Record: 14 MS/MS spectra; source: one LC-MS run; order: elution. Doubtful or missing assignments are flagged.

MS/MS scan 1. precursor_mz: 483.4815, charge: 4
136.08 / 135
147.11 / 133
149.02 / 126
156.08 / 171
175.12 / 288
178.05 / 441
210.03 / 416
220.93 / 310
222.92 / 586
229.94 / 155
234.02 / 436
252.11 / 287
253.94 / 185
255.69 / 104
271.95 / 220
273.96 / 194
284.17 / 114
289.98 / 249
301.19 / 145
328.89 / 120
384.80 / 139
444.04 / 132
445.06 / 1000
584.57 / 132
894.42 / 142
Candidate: no confident match
Observed mass: 1929.897 Da

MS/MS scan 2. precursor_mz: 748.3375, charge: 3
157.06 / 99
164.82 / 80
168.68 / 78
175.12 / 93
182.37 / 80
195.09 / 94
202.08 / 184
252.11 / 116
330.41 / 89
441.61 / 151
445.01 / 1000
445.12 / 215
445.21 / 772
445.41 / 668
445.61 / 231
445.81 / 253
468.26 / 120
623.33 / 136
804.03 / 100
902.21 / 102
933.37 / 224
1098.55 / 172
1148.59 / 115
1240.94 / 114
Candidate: not identified
Observed mass: 2241.991 Da

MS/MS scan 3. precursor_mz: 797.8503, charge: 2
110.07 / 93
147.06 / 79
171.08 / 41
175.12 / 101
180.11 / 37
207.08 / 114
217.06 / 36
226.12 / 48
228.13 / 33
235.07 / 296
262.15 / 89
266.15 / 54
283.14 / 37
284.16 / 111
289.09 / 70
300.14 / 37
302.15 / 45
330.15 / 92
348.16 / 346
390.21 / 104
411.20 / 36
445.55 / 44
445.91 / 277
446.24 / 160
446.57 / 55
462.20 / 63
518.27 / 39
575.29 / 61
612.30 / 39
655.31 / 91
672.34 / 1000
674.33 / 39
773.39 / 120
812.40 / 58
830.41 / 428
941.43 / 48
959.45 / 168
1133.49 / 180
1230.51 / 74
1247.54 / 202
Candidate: M[Oxidation]SLNEEKDGEDPSK
How sure: 0.55
Alternative assignments: another sequence or form 0.45
Observed mass: 1593.686 Da
Ions assigned:
mz,ion
1133.49,y10
1247.54,y11
235.07,b2
348.16,b3
462.20,b4
1230.51,y11-NH3
171.08,b2-CH4SO
217.06,b2-H2O
284.16,b3-CH4SO
330.15,b3-H2O
207.08,a2

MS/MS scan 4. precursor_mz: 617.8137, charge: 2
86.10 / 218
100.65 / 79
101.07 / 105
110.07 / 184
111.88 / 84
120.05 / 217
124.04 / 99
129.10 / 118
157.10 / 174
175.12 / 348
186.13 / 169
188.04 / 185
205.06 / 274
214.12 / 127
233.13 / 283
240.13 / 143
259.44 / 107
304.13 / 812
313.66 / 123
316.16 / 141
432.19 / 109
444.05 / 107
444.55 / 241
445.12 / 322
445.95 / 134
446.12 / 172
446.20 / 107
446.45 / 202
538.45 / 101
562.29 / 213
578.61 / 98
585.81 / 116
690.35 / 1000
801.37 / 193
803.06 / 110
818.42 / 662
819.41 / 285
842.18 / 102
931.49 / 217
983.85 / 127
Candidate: VGM[Oxidation]IQAGSGAATR
How sure: 0.90
Formula: C49H87N17O18S
Matched intensity: 52%
Observed mass: 1233.613 Da
Ions assigned:
mz,ion
175.12,y1
562.29,y6
690.35,y8
818.42,y9
931.49,y10
157.10,b2
304.13,b3
801.37,y9-NH3
240.13,b3-CH4SO
129.10,a2
205.06,int(GM[Oxidation])
86.10,immonium L/I
101.07,immonium Q

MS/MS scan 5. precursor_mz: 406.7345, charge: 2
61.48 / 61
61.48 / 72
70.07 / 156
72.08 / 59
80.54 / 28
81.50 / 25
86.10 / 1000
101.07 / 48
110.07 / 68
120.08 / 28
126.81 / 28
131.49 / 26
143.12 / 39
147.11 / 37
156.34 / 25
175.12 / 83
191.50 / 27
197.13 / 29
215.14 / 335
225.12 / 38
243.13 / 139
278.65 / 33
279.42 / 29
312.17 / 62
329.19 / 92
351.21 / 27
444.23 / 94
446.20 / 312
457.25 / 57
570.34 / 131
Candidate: LELQGPR
How sure: 0.70
Alternative assignments: another sequence or form 0.30
Observed mass: 811.454 Da
Ions assigned:
mz,ion
175.12,y1
329.19,y3
457.25,y4
570.34,y5
243.13,b2
312.17,y3-NH3
225.12,b2-H2O
215.14,a2
70.07,immonium P
86.10,immonium L/I
101.07,immonium Q

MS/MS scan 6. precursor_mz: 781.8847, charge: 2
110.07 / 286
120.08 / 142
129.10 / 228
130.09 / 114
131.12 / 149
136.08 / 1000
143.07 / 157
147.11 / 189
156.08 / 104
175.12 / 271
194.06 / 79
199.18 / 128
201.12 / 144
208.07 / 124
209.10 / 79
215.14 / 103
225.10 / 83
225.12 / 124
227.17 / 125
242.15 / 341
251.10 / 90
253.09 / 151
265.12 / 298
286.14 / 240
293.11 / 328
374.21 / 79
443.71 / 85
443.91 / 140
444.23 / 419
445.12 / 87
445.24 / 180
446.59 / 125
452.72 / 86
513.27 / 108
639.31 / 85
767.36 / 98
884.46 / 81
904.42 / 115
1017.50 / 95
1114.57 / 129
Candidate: VADYPIHTQFTDR
How sure: 0.99
Formula: C70H103N19O22
Matched intensity: 38%
Observed mass: 1561.755 Da
Ions assigned:
mz,ion
175.12,y1
767.36,y6
904.42,y7
452.72,y7²⁺
1017.50,y8
1114.57,y9
639.31,y10²⁺
286.14,b3
443.71,y7-H2O²⁺
110.07,immonium H
120.08,immonium F
136.08,immonium Y

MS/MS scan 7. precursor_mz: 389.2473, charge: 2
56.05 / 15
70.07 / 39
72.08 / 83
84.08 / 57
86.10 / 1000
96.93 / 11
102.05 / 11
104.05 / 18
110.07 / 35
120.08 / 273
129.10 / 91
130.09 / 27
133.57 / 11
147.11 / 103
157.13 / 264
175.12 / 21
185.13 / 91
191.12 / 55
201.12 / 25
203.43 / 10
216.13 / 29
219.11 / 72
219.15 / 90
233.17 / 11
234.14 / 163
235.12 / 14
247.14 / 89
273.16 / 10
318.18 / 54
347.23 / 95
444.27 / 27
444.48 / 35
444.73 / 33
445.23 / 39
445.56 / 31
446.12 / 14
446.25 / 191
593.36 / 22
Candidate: LAFVLSK
How sure: 0.45
Alternative assignments: another sequence or form 0.55
Observed mass: 776.480 Da
Ions assigned:
mz,ion
147.11,y1
234.14,y2
347.23,y3
593.36,y5
185.13,b2
129.10,y1-H2O
130.09,y1-NH3
216.13,y2-H2O
157.13,a2
191.12,int(AF-CO)
201.12,int(LS)
219.11,int(AF)
219.15,int(FV-CO)
247.14,int(FV)
318.18,int(AFV)
72.08,immonium V
84.08,immonium K-NH3
86.10,immonium L/I
120.08,immonium F

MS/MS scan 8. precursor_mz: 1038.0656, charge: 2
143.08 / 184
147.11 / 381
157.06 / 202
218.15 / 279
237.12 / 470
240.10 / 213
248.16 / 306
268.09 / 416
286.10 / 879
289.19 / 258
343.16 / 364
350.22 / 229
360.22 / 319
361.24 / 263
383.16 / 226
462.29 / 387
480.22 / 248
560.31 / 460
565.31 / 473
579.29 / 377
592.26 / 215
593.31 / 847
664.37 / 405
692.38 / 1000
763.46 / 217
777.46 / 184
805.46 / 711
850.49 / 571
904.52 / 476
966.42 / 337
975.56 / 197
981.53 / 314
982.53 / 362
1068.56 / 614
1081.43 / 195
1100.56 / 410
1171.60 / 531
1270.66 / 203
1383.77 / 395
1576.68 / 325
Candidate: no peptide assigned
Observed mass: 2074.117 Da

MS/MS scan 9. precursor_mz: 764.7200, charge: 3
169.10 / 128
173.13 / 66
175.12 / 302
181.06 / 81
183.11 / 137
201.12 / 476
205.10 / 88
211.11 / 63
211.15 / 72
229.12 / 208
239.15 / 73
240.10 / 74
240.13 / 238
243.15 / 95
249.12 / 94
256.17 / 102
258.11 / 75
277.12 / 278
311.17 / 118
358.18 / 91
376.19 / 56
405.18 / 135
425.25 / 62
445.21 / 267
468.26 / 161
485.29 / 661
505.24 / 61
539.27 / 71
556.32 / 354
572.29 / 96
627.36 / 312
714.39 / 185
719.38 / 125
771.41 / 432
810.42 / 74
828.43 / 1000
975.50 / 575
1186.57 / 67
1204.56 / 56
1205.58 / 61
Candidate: unknown
Observed mass: 2291.138 Da

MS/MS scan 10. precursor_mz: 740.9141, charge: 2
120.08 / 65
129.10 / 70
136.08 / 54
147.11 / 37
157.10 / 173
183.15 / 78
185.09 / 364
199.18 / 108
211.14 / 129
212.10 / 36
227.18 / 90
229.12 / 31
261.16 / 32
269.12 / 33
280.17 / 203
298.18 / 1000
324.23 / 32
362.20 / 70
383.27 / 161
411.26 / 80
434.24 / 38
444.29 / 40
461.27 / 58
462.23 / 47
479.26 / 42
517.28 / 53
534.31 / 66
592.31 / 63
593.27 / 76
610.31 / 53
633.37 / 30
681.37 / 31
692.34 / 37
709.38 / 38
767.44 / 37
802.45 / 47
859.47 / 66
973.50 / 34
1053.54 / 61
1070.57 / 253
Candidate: SPLIPNGPLMVTNK
How sure: 0.99
Formula: C66H113N17O19S
Matched intensity: 83%
Observed mass: 1479.814 Da
Ions assigned:
mz,ion
147.11,y1
261.16,y2
362.20,y3
461.27,y4
592.31,y5
802.45,y7
859.47,y8
1070.57,y10
185.09,b2
298.18,b3
411.26,b4
129.10,y1-H2O
1053.54,y10-NH3
280.17,b3-H2O
157.10,a2
383.27,a4
183.15,int(PL-CO)
199.18,int(LI-CO)
211.14,int(PL)
212.10,int(PN)
227.18,int(LI)
269.12,int(PNG)
324.23,int(PLI)
479.26,int(PNGPL)
610.31,int(PNGPLM)

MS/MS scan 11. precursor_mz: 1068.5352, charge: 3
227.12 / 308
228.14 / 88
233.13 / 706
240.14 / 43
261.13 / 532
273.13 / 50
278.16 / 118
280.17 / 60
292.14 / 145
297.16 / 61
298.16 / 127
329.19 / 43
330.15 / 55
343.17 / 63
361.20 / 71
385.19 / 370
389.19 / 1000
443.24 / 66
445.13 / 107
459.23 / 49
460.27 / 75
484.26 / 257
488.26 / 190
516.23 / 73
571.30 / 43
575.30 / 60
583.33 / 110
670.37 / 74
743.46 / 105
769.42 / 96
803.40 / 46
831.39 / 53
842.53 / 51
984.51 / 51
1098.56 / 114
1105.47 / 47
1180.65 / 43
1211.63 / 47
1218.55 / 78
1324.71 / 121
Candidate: no peptide assigned
Observed mass: 3202.584 Da

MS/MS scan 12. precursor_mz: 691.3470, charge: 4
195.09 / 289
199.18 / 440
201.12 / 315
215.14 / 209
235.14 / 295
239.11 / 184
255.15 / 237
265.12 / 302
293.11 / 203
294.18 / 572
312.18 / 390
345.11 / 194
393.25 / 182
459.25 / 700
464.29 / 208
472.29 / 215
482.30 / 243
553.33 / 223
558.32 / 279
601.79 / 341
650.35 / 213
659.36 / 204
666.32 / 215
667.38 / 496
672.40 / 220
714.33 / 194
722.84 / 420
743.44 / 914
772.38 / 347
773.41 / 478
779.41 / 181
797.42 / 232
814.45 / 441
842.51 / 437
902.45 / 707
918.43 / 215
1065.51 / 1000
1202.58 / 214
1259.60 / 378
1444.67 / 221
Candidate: not identified
Observed mass: 2761.359 Da

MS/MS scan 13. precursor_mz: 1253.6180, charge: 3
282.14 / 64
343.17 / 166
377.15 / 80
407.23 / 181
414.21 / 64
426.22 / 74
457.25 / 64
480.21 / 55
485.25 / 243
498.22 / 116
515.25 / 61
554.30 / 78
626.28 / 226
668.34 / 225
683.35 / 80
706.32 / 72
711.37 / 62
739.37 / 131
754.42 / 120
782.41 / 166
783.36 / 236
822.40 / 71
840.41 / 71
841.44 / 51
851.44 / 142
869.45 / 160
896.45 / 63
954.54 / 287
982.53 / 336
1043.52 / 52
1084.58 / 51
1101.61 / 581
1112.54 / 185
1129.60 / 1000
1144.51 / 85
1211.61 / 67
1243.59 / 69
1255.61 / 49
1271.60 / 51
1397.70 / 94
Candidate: no peptide assigned
Observed mass: 3757.832 Da

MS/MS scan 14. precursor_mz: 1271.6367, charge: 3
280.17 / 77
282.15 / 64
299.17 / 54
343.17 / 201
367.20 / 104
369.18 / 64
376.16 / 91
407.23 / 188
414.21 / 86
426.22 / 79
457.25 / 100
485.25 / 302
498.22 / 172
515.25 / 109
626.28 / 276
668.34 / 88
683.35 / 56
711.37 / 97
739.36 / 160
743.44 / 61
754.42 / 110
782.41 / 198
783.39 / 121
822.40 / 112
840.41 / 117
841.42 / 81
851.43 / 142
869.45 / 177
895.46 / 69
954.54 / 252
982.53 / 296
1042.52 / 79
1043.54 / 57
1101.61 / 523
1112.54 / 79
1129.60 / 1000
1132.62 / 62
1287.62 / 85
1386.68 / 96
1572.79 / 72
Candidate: unidentified
Observed mass: 3811.888 Da

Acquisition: Protein digestion was performed with trypsin. The fragmentation method was HCD, and the measurements were made on Q Exactive.